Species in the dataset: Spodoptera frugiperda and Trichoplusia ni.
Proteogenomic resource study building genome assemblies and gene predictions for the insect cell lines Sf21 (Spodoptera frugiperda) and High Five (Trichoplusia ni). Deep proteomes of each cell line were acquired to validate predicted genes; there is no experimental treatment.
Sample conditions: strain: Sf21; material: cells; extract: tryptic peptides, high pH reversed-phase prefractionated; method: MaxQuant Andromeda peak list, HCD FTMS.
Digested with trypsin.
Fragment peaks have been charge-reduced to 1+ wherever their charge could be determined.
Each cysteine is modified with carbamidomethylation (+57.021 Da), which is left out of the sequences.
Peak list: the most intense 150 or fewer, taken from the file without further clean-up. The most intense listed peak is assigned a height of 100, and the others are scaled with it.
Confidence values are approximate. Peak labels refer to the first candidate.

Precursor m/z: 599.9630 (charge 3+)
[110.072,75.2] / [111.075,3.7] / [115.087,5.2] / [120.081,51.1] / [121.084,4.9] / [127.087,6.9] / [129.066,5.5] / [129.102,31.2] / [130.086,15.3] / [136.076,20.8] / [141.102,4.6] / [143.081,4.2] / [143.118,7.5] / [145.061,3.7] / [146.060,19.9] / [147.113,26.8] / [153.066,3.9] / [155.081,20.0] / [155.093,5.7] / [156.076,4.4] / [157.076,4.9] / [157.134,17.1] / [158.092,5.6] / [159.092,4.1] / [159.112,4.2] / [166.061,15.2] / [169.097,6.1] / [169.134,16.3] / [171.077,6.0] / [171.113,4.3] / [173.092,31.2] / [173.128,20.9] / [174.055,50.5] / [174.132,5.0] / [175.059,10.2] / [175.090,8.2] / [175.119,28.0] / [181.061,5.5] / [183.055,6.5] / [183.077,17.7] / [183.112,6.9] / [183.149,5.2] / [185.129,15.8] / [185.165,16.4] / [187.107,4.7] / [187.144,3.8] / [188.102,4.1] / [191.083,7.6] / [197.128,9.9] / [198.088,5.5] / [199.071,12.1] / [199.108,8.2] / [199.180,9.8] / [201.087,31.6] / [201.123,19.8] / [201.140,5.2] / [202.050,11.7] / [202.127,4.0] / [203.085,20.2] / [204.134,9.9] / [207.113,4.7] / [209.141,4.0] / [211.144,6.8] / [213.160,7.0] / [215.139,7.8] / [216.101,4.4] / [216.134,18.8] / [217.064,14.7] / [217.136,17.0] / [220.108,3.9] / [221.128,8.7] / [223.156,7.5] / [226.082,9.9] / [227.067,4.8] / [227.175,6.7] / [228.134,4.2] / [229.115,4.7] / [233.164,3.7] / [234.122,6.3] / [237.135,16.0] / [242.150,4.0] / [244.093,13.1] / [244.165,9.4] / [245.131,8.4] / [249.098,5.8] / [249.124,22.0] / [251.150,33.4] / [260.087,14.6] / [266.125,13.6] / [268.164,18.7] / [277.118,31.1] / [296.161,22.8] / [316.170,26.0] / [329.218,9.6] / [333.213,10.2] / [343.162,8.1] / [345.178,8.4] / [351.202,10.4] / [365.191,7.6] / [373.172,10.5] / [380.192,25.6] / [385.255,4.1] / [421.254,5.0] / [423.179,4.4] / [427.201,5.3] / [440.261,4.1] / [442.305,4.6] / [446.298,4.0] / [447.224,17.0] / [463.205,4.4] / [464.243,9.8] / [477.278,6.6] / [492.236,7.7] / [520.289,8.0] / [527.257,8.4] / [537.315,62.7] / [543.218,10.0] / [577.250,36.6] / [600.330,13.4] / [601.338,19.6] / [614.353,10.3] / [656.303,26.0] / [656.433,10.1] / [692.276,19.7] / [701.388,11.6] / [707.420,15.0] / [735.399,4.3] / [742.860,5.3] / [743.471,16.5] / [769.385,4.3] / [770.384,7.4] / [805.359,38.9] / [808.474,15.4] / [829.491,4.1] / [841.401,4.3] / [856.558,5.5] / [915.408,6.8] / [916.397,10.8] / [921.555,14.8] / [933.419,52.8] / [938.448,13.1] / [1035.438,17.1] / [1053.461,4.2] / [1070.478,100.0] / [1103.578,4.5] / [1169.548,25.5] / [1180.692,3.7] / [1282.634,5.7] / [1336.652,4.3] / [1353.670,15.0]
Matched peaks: H immonium at 110.072 | H immonium+i at 111.075 | y1-NH3 at 158.092 | a2 at 173.092 | y1 at 175.119 | b2-H2O at 183.077 | b2 at 201.087 | b3-H2O at 296.161 | int AIM at 316.170 | int LDN at 343.162 | int VHQ at 365.191 | int AIVH at 421.254 | b4-H2O at 427.201 | y3 at 463.205 | y4 at 577.250 | y5 at 692.276 | y12^2 at 742.860 | y6 at 805.359 | y7-H2O at 915.408 | y7-NH3 at 916.397 | y7 at 933.419 | y8-NH3 at 1053.461 | y8 at 1070.478 | y9 at 1169.548 | y10 at 1282.634 | y11-NH3 at 1336.652 | y11 at 1353.670
Match: EAIMAIVHQLDNQCR
Match probability: 99%
Mods: only the fixed ones
Chemical formula: C74H124N24O24S2
Monoisotopic mass: 1796.8662 Da
Matched intensity: 30%
Backbone bonds with an ion: 12 of 14
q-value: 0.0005